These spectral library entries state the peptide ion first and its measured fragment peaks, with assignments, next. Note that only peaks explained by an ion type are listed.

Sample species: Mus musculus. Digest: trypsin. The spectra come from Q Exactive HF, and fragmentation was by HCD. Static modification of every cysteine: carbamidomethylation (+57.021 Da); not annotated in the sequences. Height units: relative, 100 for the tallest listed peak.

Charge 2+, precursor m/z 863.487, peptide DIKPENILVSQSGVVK
129.1019 100 y1-H2O+
130.0860 2 y1-NH3+
147.1124 9 y1+
201.1222 15 a2+
246.1807 7 y2+
339.2013 2 b3-H2O+
341.1433 6 int PEN
402.2684 2 y4+
454.2266 4 int PENI
567.3099 4 int PENIL
704.3953 14 y7+
749.4326 4 y14++
803.4508 4 y8+
810.4306 2 b7+
916.5402 11 y9+
1143.6713 2 y11+
1272.7186 2 y12+
1369.7671 30 y13+
Confidence: 99%

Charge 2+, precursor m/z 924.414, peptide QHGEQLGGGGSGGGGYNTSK
129.1021 26 y1-H2O+
130.0859 12 y1-NH3+
136.0759 10 immonium Y
147.1125 9 y1+
234.1440 35 y2+
248.1131 52 b2-H2O+
249.0969 100 b2-NH3+
266.1239 35 b2+
306.1195 33 b3-NH3+
335.1912 28 y3+
434.1762 22 b4-H2O+
435.1605 60 b4-NH3+
449.2360 13 y4+
452.1856 30 b4+
562.2339 13 b5-H2O+
563.2205 90 b5-NH3+
669.3167 9 y6+
675.3163 11 b6-H2O+
676.3081 30 b6-NH3+
840.3818 29 y9+
915.4070 63 prec-H2O++
1098.4760 31 y13+
1155.4980 98 y14+
1268.5807 39 y15+
1379.6071 9 y16-NH3+
1396.6420 8 y16+
1582.7009 33 y18+
Confidence: 99%